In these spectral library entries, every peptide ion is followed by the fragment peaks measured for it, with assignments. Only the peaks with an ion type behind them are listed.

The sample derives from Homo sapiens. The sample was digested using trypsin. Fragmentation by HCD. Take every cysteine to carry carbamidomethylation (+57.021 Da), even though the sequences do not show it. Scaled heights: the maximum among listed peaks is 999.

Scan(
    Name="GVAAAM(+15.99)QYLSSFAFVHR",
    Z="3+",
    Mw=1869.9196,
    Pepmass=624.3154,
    data={110.072: (84, "H immonium"), 120.081: (484, "F immonium"), 129.102: (999, "a2+"), 136.076: (231, "Y immonium"), 143.118: (70, "internal VA-CO"), 157.097: (212, "b2+"), 171.113: (63, "internal VA"), 173.128: (114, "internal LS-CO"), 175.118: (229, "y1+"), 201.123: (193, "internal LS"), 228.135: (114, "b3+"), 242.151: (66, "internal VAA"), 279.661: (67, "y4++"), 411.247: (65, "y3+"), 558.311: (204, "y4+"), 613.814: (79, "y10++"), 629.350: (121, "y5+"), 751.366: (86, "y12++"), 863.453: (96, "y7+"), 950.481: (265, "y8+"), 1063.568: (84, "y9+"), 1226.621: (67, "y10+"), 1354.693: (70, "y11+")}
)
Probability: 99%

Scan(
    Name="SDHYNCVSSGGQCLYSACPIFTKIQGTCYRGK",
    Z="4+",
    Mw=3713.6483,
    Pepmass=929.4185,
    data={262.150: (167, "y4++"), 726.762: (84, "b13++"), 727.263: (137, "b13++ iso1"), 729.875: (140, "y12++"), 777.255: (255, "b6+"), 834.945: (556, "y14++"), 841.395: (254, "y7+"), 876.328: (366, "b7+"), 914.964: (280, "y15++"), 945.354: (126, "b8-H2O+"), 950.477: (163, "y16++"), 963.358: (263, "b8+"), 969.447: (373, "y8+"), 993.986: (562, "y17++"), 1067.001: (111, "y18-NH3++"), 1075.526: (999, "y18++"), 1082.538: (321, "y9+"), 1107.401: (97, "b10+"), 1132.062: (263, "y19++"), 1164.425: (112, "b11+"), 1210.625: (139, "y10+"), 1311.687: (116, "y11+"), 1312.685: (144, "y11+ iso1"), 1458.752: (351, "y12+"), 1668.874: (288, "y14+")}
)
Probability: 99%

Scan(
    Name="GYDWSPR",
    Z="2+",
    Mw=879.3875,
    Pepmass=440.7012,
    data={136.076: (453, "Y immonium"), 158.092: (10, "y1-NH3+"), 159.092: (84, "W immonium"), 175.119: (50, "y1+"), 193.097: (999, "a2+"), 221.092: (179, "b2+"), 251.103: (10, "internal YD-CO"), 255.145: (55, "y2-NH3+"), 272.172: (75, "y2+"), 274.118: (38, "internal WS"), 279.097: (38, "internal YD"), 302.113: (23, "internal DW"), 336.119: (53, "b3+"), 342.178: (13, "y3-NH3+"), 359.204: (221, "y3+"), 431.696: (33, "precursor-H2O++"), 527.273: (20, "y4-H2O+"), 545.283: (510, "y4+"), 642.300: (49, "y5-H2O+"), 660.310: (834, "y5+")}
)
Probability: 99%